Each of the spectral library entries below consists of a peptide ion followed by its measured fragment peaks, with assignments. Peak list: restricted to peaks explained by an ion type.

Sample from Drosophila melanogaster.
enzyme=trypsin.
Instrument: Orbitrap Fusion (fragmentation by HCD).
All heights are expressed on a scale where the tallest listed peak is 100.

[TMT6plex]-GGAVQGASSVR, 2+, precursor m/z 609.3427
158.092=17 [y1-NH3]
175.119=72 [y1]
230.170=100 [intact tag]
257.161=11 [y2-NH3]
259.196=7 [a1]
274.187=8 [y2]
287.191=19 [b1]
344.193=6 [y3-NH3]
344.212=10 [b2]
361.219=4 [y3]
387.255=13 [a3]
415.250=33 [b3]
431.224=4 [y4-NH3]
448.251=5 [y4]
486.323=10 [a4]
514.318=45 [b4]
576.309=13 [y6]
600.338=17 [precursor-H2O²⁺]
614.382=5 [a5]
642.377=29 [b5]
681.387=12 [b6-H2O]
687.339=5 [y7-NH3]
699.398=31 [b6]
704.368=15 [y7]
742.440=11 [a7]
753.408=4 [b7-NH3]
770.435=24 [b7]
803.437=11 [y8]
829.473=5 [a8]
839.458=5 [b8-H2O]
857.467=17 [b8]
874.475=7 [y9]
916.505=8 [a9]
926.488=17 [b9-H2O]
931.498=11 [y10]
944.499=20 [b9]
Reliability: 99%

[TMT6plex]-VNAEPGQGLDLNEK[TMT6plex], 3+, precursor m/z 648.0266
143.118=4 [internal GL-CO]
155.081=3 [internal PG]
171.113=3 [internal GL]
186.087=3 [internal NA]
201.123=5 [internal LD-CO]
226.082=1 [internal NE-H2O]
229.118=3 [internal LD]
230.170=28 [intact tag]
243.108=1 [internal GQG]
244.092=1 [internal NE]
283.140=13 [internal PGQ]
286.139=3 [internal GLD]
301.243=4 [a1]
329.238=8 [b1]
340.161=7 [internal PGQG]
376.275=30 [y1]
414.198=1 [internal QGLD]
443.281=14 [b2]
453.245=1 [internal PGQGL]
486.323=10 [a3]
487.307=5 [y2-H2O]
505.318=20 [y2]
514.318=24 [b3]
568.272=8 [internal PGQGLD]
601.351=1 [y3-H2O]
602.334=8 [y3-NH3]
615.365=20 [a4]
619.360=35 [y3]
625.350=3 [b4-H2O]
626.331=2 [b4-NH3]
643.360=100 [b4]
715.417=2 [y4-NH3]
732.445=15 [y4]
740.412=3 [b5]
769.440=1 [a6]
779.424=2 [b6-H2O]
797.435=11 [b6]
829.460=2 [y5-H2O]
830.444=5 [y5-NH3]
847.471=22 [y5]
897.498=3 [a7]
925.493=8 [b7]
960.556=3 [y6]
964.503=1 [b8-H2O]
965.488=1 [b8-NH3]
982.514=12 [b8]
1000.551=2 [y7-NH3]
1017.577=6 [y7]
1210.624=4 [b10]
Reliability: 99%

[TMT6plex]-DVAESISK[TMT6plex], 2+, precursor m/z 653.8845
201.087=2 [internal AE]
230.170=100 [intact tag]
270.109=2 [internal AES-H2O]
288.119=2 [internal AES]
345.197=99 [b1]
376.276=44 [y1]
416.271=29 [a2]
444.266=46 [b2]
445.297=3 [y2-H2O]
463.308=57 [y2]
487.308=8 [a3]
515.303=39 [b3]
576.393=17 [y3]
616.351=12 [a4]
644.346=52 [b4]
644.880=15 [precursor-H2O²⁺]
645.414=2 [y4-H2O]
663.424=43 [y4]
703.383=7 [a5]
713.368=12 [b5-H2O]
731.378=51 [b5]
774.457=4 [y5-H2O]
792.468=22 [y5]
816.468=9 [a6]
826.452=13 [b6-H2O]
844.463=21 [b6]
863.505=38 [y6]
903.502=2 [a7]
913.485=3 [b7-H2O]
931.495=12 [b7]
962.574=24 [y7]
Reliability: 99%

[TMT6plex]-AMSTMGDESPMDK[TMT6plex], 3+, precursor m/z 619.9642
145.061=2 [internal GD-CO]
157.097=5 [internal SP-CO]
173.056=8 [internal GD]
185.092=3 [internal SP]
199.071=7 [internal ES-H2O]
201.106=21 [internal PM-CO]
217.082=6 [internal ES]
229.100=6 [internal PM]
230.170=65 [intact tag]
245.077=9 [internal DE]
273.212=13 [a1]
284.087=2 [internal GDE-H2O]
301.207=20 [b1]
302.098=4 [internal GDE]
304.096=8 [internal MGD]
314.098=2 [internal DES-H2O]
332.108=2 [internal DES]
344.127=5 [internal PMD]
360.201=33 [y4²⁺]
376.275=92 [y1]
403.717=2 [y5²⁺]
404.252=5 [a2]
432.247=24 [b2]
473.292=2 [y2-H2O]
491.286=4 [a3]
491.302=85 [y2]
501.269=7 [b3-H2O]
519.280=30 [b3]
602.316=35 [b4-H2O]
622.343=87 [y3]
701.386=3 [y4-H2O]
719.396=100 [y4]
723.373=10 [a5]
733.357=6 [b5-H2O]
751.368=28 [b5]
806.428=17 [y5]
808.390=24 [b6]
905.408=3 [b7-H2O]
917.460=2 [y6-H2O]
923.416=79 [b7]
1024.464=9 [a8]
1052.459=24 [b8]
1111.496=8 [a9]
1121.480=8 [b9-H2O]
1139.491=10 [b9]
Reliability: 99%

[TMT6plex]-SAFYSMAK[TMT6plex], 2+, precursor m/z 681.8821
136.076=3 [Y immonium]
230.170=100 [intact tag]
289.207=19 [a1]
317.202=36 [b1]
360.244=10 [a2]
376.275=41 [y1]
388.239=21 [b2]
430.286=16 [y2-NH3]
447.312=14 [y2]
507.312=10 [a3]
535.307=21 [b3]
665.384=14 [y4]
670.376=6 [a4]
698.370=11 [b4]
767.392=2 [b5-H2O]
785.402=13 [b5]
828.448=8 [y5]
829.451=8 [y5 iso1]
916.443=6 [b6]
975.517=4 [y6]
987.480=4 [b7]
988.482=4 [b7 iso1]
1046.553=3 [y7]
Reliability: 90%